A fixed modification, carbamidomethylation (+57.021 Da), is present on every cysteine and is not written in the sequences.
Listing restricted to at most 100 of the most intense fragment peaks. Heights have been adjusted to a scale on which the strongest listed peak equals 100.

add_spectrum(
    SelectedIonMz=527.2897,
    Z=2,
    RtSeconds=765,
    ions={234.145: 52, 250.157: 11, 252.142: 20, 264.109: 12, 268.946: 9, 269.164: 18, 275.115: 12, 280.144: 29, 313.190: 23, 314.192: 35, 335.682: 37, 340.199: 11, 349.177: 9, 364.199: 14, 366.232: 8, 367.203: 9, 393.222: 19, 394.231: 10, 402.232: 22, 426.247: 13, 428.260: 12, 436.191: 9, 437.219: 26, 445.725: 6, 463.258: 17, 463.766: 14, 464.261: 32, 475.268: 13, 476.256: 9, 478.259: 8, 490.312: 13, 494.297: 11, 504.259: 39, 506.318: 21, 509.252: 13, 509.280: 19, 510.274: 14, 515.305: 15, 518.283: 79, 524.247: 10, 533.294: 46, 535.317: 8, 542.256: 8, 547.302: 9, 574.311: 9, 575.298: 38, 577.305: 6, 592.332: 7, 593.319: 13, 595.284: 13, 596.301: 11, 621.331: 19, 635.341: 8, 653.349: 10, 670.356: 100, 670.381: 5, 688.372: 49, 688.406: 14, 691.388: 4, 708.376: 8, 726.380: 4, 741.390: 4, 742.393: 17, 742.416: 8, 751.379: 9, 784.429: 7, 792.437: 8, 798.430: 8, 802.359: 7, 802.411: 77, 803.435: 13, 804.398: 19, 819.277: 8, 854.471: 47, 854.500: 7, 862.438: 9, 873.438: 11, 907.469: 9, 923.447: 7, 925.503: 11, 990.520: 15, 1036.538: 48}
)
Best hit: QALAHAIDSK
Posterior probability: 0.99
Backbone bonds with an ion: 8 of 9
Organism: Brucella abortus
Neutral mass: 1052.565 Da
Residues whose order the peaks leave open: A6-I7
Explained peaks: 670.356 y6; 518.283 precursor-H2O(2+); 802.411 b8-H2O; 234.145 y2; 688.372 b7-NH3; 854.471 y8; 533.294 y5; 504.259 b5-NH3; 575.298 b6-NH3; 335.682 y6(2+); 313.190 b3; 252.142 b5-H2O(2+); 393.222 internal ALAH; 463.258 y9(2+); 925.503 y9; 574.311 b6-H2O; 349.177 y3; 367.203 b4-NH3; 907.469 b9; 445.725 b9-NH3(2+); 741.390 y7

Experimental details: Biological source: Brucella abortus. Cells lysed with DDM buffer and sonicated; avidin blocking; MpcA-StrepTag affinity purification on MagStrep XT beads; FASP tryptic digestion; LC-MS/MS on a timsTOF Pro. The protease here was trypsin. MS instrument: timsTOF Pro.